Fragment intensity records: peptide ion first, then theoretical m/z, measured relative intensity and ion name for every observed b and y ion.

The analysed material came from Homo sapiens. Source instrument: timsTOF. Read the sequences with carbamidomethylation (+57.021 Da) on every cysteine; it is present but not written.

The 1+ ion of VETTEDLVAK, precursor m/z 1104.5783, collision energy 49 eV
(430.30, 3721) [y4]
(545.33, 5195) [y5]
(560.26, 3411) [b5]
(675.28, 5503) [b6]
(775.42, 3333) [y7]
(788.37, 3257) [b7]
(887.44, 10000) [b8]
(958.47, 3257) [b9]

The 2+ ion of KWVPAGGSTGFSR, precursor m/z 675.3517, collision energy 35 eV
(414.25, 10000) [b3]
(466.24, 3672) [y4]
(654.32, 2191) [y6]
(768.36, 2161) [y8]
(839.40, 1389) [y9]
(936.45, 957) [y10]
(1035.52, 1790) [y11]
(1221.60, 278) [y12]

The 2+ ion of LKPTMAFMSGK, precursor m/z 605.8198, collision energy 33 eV
(242.19, 7856) [b2]
(422.21, 2917) [y4]
(640.31, 5000) [y6]
(771.35, 1310) [y7]
(872.40, 1190) [y8]
(969.45, 10000) [y9]

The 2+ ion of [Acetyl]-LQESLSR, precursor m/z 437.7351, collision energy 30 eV
(375.24, 3298) [y3]
(413.20, 6665) [b3]
(462.27, 2817) [y4]
(500.24, 10000) [b4]
(613.32, 2234) [b5]
(719.37, 3608) [y6]